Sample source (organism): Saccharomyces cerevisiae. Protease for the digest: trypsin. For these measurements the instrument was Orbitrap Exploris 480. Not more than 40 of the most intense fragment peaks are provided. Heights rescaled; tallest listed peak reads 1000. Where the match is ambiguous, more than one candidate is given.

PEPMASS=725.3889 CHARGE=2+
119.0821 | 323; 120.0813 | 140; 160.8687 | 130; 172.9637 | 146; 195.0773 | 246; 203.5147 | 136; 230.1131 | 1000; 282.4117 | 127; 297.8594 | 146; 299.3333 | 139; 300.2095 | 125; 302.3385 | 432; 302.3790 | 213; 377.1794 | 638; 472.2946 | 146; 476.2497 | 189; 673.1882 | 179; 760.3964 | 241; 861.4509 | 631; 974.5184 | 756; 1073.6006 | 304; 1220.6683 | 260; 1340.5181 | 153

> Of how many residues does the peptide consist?
13 residues in total.

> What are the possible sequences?
1. TQFVLTNSSPSLR	99%

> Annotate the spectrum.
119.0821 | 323 unassigned; 120.0813 | 140 imm F; 160.8687 | 130 unassigned; 172.9637 | 146 unassigned; 195.0773 | 246 unassigned; 203.5147 | 136 unassigned; 230.1131 | 1000 b2; 282.4117 | 127 unassigned; 297.8594 | 146 unassigned; 299.3333 | 139 unassigned; 300.2095 | 125 unassigned; 302.3385 | 432 unassigned; 302.3790 | 213 unassigned; 377.1794 | 638 b3; 472.2946 | 146 y4; 476.2497 | 189 b4; 673.1882 | 179 unassigned; 760.3964 | 241 y7; 861.4509 | 631 y8; 974.5184 | 756 y9; 1073.6006 | 304 y10; 1220.6683 | 260 y11; 1340.5181 | 153 unassigned